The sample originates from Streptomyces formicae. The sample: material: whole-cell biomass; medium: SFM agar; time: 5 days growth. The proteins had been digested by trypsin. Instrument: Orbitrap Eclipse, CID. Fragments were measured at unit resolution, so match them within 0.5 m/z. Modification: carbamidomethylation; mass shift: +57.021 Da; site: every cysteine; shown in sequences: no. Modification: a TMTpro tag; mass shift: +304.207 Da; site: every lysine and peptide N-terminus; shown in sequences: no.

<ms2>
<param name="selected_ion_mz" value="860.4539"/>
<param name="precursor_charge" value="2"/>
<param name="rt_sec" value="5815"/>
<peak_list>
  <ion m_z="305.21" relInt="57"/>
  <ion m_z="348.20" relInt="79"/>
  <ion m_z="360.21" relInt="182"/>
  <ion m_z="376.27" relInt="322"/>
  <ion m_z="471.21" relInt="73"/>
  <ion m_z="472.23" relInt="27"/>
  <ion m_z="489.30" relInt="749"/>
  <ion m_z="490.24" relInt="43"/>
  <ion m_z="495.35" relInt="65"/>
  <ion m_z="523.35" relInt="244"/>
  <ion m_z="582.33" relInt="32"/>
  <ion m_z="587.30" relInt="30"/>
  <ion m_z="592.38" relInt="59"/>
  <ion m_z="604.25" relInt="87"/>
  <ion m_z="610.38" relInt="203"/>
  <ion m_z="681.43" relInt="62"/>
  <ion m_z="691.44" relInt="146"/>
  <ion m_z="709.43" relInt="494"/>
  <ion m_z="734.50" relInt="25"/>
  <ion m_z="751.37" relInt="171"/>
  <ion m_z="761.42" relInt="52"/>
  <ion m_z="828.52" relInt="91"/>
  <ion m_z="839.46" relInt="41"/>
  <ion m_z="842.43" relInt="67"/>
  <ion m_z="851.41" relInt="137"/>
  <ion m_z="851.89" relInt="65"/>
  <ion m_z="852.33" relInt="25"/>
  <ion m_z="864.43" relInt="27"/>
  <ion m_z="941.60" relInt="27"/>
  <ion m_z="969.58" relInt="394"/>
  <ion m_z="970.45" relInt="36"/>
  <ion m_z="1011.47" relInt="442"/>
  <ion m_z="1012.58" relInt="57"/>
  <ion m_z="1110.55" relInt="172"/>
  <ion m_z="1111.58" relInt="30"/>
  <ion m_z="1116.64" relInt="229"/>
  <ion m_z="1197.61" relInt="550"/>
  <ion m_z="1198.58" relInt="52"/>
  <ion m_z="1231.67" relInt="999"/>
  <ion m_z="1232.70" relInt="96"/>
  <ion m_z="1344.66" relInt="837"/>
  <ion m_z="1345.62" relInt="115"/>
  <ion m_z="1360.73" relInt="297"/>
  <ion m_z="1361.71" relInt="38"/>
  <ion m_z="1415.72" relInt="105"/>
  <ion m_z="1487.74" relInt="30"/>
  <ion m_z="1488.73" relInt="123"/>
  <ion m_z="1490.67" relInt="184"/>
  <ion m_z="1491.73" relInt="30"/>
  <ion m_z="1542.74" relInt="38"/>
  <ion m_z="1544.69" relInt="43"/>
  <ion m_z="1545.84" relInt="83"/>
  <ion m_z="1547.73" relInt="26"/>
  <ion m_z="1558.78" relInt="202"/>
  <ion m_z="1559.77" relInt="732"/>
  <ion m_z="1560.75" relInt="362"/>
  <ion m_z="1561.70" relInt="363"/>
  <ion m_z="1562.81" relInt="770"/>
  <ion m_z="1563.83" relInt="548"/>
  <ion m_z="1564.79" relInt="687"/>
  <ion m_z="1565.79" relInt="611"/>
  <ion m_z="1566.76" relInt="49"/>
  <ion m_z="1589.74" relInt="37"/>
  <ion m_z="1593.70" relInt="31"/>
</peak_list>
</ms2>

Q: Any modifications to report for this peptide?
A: No modifications to list.

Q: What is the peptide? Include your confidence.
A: AFSVFLFDEQGR [firm]

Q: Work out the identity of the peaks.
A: 348.20 a(1), 360.21 y(3), 376.27 b(1), 471.21 y(4)-H2O, 489.30 y(4), 490.24 y(4) isotope, 495.35 a(2), 523.35 b(2), 582.33 a(3), 587.30 y(5)-NH3, 592.38 b(3)-H2O, 604.25 y(5), 610.38 b(3), 681.43 a(4), 691.44 b(4)-H2O, 709.43 b(4), 751.37 y(6), 828.52 a(5), 839.46 b(5)-NH3, 851.41 prec-H2O++, 864.43 y(7), 941.60 a(6), 969.58 b(6), 970.45 b(6) isotope, 1011.47 y(8), 1012.58 y(8) isotope, 1110.55 y(9), 1111.58 y(9) isotope, 1116.64 b(7), 1197.61 y(10), 1198.58 y(10) isotope, 1231.67 b(8), 1232.70 b(8) isotope, 1344.66 y(11), 1345.62 y(11) isotope, 1360.73 b(9), 1361.71 b(9) isotope, 1488.73 b(10), 1545.84 b(11)

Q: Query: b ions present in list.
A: b1, b2, b3, b4, b6, b7, b8, b9, b10 and b11.

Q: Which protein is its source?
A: Isopentenyl-diphosphate Delta-isomerase (idi, A0ABY3WPX6), residues 50 to 61.